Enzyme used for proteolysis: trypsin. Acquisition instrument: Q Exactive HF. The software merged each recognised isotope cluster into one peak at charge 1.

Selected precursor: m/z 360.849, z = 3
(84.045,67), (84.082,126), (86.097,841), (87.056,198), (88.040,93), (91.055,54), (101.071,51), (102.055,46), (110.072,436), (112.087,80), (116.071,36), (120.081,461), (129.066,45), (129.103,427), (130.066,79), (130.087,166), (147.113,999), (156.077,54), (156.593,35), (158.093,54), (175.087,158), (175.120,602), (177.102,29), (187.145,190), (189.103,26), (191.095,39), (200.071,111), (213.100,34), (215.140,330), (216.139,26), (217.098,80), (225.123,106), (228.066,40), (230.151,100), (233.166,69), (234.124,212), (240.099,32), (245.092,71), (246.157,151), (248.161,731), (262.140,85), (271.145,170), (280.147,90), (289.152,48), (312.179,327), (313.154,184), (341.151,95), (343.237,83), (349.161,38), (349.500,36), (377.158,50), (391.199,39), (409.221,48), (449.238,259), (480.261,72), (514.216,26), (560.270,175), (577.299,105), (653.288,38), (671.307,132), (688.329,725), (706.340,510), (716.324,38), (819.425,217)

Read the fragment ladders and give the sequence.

The precursor ion (m/z 360.849, charge 3+) has a neutral mass of 1079.525 Da.

y ladder, read from the C-terminal end, beginning with water plus a proton (19.018):
y1 175.120: +156.102 = R
y2 312.179: +137.059 = H
y3 449.238: +137.059 = H
y4 577.299: +128.061 = Q
y5 706.340: +129.041 = E
y6 819.425: +113.085 = L/I
End of the y ladder to MH+: 261.11 = perhaps F + N (order unknown)

From these steps alone: <261.11>LEQHHR. Any L could be I.

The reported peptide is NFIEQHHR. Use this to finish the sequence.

NF accounts for the 261.11 gap (calc. 261.111).
The whole peptide comes to 1079.526 Da, against 1079.525 measured.

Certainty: almost certain
Annotation:
175.120: y1
312.179: y2
156.593: y2²⁺
449.238: y3
225.123: y3²⁺
577.299: y4
289.152: y4²⁺
706.340: y5
819.425: y6
158.093: y1-NH3
560.270: y4-NH3
688.329: y5-H2O
245.092: b2-NH3
87.056: a1
234.124: a2
84.045: E-H2O immonium
86.097: L/I immonium
101.071: Q immonium
102.055: E immonium
110.072: H immonium
112.087: R-NH3 immonium
120.081: F immonium